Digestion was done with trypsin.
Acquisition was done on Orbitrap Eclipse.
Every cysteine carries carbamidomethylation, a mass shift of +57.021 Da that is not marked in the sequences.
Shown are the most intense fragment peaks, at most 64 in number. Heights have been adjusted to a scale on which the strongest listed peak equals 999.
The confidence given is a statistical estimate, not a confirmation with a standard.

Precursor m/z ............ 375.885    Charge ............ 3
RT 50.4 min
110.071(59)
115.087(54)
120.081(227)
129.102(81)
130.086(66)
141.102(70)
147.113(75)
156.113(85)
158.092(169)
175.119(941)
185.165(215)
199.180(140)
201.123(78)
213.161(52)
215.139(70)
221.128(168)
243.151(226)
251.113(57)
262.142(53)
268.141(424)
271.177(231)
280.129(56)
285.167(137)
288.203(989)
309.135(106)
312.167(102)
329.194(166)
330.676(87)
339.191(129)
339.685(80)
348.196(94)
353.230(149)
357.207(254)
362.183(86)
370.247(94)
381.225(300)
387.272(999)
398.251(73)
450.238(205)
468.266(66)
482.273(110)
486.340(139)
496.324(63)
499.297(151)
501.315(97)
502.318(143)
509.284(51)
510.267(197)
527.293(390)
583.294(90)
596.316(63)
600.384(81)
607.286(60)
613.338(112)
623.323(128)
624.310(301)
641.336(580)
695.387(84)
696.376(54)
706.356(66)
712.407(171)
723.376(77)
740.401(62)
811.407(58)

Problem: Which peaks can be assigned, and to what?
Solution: y1+ = 175.119 | y3+ = 329.194 | y4++ = 243.151 | y6++ = 357.207 | y8++ = 450.238 | y1-NH3+ = 158.092 | y3-NH3+ = 312.167 | y4-NH3+ = 468.266 | y5-NH3+ = 583.294 | y6-NH3+ = 696.376 | y7-NH3+ = 811.407 | a2+ = 199.180 | int(LDRP) = 482.273

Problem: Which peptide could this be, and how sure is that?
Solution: LIADLDRPGR - near certain
Probably mixed in: QRLENVVIR, charge 3, m/z 376.23; its peaks: b2+ = 285.167 | y2+ = 288.203 | y3+ = 387.272 | b3+ = 398.251 | y4+ = 486.340 | b4+ = 527.293 | y5+ = 600.384 | b5+ = 641.336 | b6+ = 740.401